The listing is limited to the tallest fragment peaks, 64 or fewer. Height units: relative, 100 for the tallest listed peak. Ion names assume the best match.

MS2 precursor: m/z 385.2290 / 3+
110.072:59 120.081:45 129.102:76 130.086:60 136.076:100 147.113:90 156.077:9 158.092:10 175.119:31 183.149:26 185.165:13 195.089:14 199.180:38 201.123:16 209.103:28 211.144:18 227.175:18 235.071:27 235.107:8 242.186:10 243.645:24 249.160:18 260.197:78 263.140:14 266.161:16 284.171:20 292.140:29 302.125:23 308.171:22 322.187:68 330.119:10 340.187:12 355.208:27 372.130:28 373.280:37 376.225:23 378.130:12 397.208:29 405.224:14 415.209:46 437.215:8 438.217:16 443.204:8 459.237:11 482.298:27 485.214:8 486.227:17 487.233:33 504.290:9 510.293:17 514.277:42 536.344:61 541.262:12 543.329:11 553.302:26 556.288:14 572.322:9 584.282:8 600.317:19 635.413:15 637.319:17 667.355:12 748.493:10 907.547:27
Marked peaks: 147.113 is y1, 260.197 is y2, 373.280 is y3, 536.344 is y4, 635.413 is y5, 748.493 is y6, 504.290 is b9^2+, 129.102 is y1-H2O, 130.086 is y1-NH3, 242.186 is y2-H2O, 292.140 is int. PGH, 308.171 is int. GHI, 376.225 is int. IVY, 405.224 is int. PGHI, 667.355 is int. PGHIVY, 110.072 is imm. H, 136.076 is imm. Y
Sequence: NPGHIVYLLK
Certainty: high
Close rivals: n/a
Modifications: none
Molecular formula: C55H88N14O13
Intensity explained: 42%
Bond coverage: 6 of 9
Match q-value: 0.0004

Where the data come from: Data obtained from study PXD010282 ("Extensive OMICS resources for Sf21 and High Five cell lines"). Species in the dataset: Spodoptera frugiperda and Trichoplusia ni. The peptides result from digestion with trypsin. These are deconvoluted peaks, so an ion of higher charge, the precursor included, can appear at its 1+ m/z.